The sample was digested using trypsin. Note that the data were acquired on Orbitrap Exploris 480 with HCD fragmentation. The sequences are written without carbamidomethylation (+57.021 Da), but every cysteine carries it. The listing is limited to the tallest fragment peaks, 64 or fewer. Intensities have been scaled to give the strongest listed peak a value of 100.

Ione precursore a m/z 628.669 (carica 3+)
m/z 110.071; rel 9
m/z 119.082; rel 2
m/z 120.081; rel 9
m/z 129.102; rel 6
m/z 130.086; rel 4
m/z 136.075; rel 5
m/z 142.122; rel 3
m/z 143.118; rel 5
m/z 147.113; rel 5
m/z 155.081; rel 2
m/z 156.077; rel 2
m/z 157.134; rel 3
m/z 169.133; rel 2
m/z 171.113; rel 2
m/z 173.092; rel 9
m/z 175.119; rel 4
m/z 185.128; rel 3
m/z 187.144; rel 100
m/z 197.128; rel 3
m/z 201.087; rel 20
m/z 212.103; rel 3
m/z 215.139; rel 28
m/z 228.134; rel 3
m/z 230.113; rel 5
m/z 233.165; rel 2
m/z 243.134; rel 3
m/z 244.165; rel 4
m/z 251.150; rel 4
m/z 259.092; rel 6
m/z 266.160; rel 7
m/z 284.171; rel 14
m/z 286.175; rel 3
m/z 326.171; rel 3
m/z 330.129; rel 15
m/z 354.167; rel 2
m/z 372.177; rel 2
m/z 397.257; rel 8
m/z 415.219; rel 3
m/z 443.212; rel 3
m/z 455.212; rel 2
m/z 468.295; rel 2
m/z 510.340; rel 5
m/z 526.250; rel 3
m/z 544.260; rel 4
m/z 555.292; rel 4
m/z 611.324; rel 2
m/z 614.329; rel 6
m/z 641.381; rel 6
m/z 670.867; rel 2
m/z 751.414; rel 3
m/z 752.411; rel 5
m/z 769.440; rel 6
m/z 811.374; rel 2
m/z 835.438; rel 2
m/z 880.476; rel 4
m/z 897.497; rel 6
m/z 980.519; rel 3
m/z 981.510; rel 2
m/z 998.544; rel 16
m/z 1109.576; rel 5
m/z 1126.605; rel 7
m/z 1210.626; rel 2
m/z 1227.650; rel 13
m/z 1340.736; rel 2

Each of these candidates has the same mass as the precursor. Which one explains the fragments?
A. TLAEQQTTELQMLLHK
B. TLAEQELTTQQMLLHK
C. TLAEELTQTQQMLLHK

TLAEELTQTQQMLLHK, labeled C.

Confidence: secure, 99%
Assigned peaks: imm H at 110.071, y(1)-H2O at 129.102, y(1)-NH3 at 130.086, y(1) at 147.113, int. LA-CO at 157.134, int. AE-CO at 173.092, int. LA at 185.128, a(2) at 187.144, b(2)-H2O at 197.128, int. AE at 201.087, int. TQ-H2O at 212.103, b(2) at 215.139, int. TQ at 230.113, int. EL at 243.134, int. LH at 251.150, int. EE at 259.092, y(2)-H2O at 266.160, y(2) at 284.171, b(3) at 286.175, int. AEE at 330.129, int. EEL-H2O at 354.167, int. EEL at 372.177, y(3) at 397.257, b(4) at 415.219, int. LAEE at 443.212, y(4) at 510.340, b(5)-H2O at 526.250, b(5) at 544.260, y(9)-NH3^2 at 555.292, y(10)^2 at 614.329, y(5) at 641.381, y(11)^2 at 670.867, y(6)-NH3 at 752.411, y(6) at 769.440, y(14)^2 at 835.438, y(7)-NH3 at 880.476, y(7) at 897.497, y(8)-NH3 at 981.510, y(8) at 998.544, y(9)-NH3 at 1109.576, y(9) at 1126.605, y(10)-NH3 at 1210.626, y(10) at 1227.650, y(11) at 1340.736